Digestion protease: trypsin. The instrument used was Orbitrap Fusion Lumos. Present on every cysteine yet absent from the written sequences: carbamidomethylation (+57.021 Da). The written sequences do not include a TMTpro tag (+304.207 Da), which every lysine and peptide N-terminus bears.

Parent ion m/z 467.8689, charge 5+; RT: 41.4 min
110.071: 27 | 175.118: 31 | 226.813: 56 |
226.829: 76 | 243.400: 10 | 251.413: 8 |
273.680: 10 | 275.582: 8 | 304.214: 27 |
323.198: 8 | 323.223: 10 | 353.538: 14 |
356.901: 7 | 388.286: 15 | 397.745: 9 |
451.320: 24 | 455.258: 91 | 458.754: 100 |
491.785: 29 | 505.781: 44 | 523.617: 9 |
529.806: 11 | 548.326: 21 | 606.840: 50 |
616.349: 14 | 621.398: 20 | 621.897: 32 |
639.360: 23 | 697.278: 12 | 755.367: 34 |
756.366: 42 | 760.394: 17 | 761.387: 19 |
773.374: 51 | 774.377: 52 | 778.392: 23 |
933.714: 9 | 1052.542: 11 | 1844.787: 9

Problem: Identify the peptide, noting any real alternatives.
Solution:
1) RIYGDTIPGHQADKR (99%)

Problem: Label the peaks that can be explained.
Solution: {"455.258": "b5++", "606.840": "y8++", "505.781": "b6++", "175.118": "y1", "110.071": "Imm-H", "304.214": "y2++", "639.360": "b9++", "353.538": "y6+++", "529.806": "y6++", "397.745": "b4++"}